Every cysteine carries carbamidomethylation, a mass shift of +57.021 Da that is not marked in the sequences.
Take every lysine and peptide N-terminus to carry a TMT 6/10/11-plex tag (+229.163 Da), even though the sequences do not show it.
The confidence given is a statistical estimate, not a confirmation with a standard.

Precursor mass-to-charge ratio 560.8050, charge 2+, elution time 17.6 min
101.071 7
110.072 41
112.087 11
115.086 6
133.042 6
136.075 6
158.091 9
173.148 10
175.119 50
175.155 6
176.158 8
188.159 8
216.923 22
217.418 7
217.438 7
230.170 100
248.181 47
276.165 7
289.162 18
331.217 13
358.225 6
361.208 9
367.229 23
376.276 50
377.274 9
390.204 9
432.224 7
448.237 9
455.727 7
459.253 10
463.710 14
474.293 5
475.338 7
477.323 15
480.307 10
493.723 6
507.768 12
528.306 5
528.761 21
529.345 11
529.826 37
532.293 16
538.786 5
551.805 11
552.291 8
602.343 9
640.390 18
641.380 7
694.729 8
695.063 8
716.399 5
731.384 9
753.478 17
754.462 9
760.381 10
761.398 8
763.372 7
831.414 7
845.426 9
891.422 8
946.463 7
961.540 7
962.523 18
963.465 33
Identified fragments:
175.119 y1+ +R
276.165 y2+ +T
390.204 y3+ +N
760.381 y6+ +LQE
361.208 b1+ +M
474.293 b2+ +L
602.343 b3+ +Q
731.384 b4+ +E
845.426 b5+ +N
946.463 b6+ +T
158.091 y1-NH3+
551.805 precursor-H2O++
552.291 precursor-NH3++
101.071 Q immonium
What it could be:
1) MLQENTR, very strong, 99%
Intensity explained: 17%
Backbone bonds with an ion: 6 of 6
Measured neutral mass: 1119.595 Da
Residues the ladder does not order: none

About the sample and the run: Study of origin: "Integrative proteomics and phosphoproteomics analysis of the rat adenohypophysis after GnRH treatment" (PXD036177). The sample analysed here came from Rattus norvegicus. Experimental condition: material: adenohypophysis; multiplexed conditions: negative control and GnRH (gonadorelin) treated. The proteins underwent trypsin digestion. Instrument: Q Exactive HF (fragmentation by HCD).